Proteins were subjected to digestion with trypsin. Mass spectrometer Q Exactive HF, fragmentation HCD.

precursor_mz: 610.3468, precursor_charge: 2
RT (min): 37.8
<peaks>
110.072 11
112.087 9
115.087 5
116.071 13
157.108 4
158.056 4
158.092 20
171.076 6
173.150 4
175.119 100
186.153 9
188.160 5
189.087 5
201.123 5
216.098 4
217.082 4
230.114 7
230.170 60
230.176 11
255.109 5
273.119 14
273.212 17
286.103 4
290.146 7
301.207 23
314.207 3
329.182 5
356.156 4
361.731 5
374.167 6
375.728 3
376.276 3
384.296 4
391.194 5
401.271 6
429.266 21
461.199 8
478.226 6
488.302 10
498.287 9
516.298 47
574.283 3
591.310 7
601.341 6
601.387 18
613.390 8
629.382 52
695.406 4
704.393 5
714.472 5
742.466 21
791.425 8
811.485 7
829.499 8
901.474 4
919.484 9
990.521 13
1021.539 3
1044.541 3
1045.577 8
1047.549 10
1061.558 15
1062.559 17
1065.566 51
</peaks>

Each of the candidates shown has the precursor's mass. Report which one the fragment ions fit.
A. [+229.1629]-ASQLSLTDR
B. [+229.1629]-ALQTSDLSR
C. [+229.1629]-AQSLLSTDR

It is C, [+229.1629]-AQSLLSTDR.

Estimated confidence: 0.99
Explained peaks: y_1 (175.12) | y_2 (290.15) | y_3 (391.19) | y_4 (478.23) | y_5 (591.31) | y_6 (704.39) | y_7 (791.43) | y_8 (919.48) | b_1 (301.21) | b_2 (429.27) | b_3 (516.30) | b_4 (629.38) | b_5 (742.47) | b_6 (829.50) | b_8 (1045.58) | y_1-H2O (157.11) | y_1-NH3 (158.09) | y_2-NH3 (273.12) | y_3-NH3 (374.17) | y_4-NH3 (461.20) | y_5-NH3 (574.28) | y_8-H2O (901.47) | b_3-H2O (498.29) | b_6-H2O (811.49) | a_1 (273.21) | a_2 (401.27) | a_3 (488.30) | a_4 (601.39) | a_5 (714.47) | parent-H2O++ (601.34) | internal ST-H2O (171.08) | internal ST (189.09) | internal SL (201.12) | internal QS (216.10) | internal TD (217.08) | internal SLL (314.21) | internal QSL (329.18) | immonium R-NH3 (112.09) | intact tag (230.17)